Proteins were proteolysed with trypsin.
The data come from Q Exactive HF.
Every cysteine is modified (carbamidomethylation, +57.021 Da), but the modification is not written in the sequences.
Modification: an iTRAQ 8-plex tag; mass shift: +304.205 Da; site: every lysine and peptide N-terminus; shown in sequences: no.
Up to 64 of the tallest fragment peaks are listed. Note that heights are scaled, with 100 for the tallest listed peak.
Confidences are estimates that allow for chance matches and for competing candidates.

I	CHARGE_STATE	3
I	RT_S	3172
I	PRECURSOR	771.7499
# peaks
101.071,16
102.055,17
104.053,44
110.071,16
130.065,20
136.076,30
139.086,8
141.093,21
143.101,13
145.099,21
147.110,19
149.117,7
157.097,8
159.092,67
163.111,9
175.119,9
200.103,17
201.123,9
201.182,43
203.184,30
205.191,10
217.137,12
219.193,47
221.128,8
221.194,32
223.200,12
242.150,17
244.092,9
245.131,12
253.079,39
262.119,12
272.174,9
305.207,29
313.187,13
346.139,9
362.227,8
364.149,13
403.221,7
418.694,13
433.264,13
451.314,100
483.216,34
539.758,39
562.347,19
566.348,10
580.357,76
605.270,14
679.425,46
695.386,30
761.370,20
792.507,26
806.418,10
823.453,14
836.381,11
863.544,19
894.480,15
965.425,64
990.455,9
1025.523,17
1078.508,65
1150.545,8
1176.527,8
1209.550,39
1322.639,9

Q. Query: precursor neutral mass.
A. The value is 2312.228 Da, the product of (m/z − 1.00728) and 3.

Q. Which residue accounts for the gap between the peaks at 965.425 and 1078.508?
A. The spacing comes out at 113.083. That corresponds to leucine or isoleucine (L/I), residue mass 113.084.

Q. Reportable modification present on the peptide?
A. Negative.

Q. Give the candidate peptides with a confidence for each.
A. GACNEELMLQALVEK
Assignment confidence: secure

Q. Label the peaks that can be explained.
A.
- 451.314: y1 +K
- 580.357: y2 +E
- 679.425: y3 +V
- 792.507: y4 +L
- 863.544: y5 +A
- 433.264: b2 +GA
- 836.381: b5 +CNE
- 965.425: b6 +E
- 1078.508: b7 +L
- 1209.550: b8 +M
- 1322.639: b9 +L
- 562.347: y2-H2O
- 313.187: internal-LQA
- 101.071: imm(Q)
- 102.055: imm(E)
- 104.053: imm(M)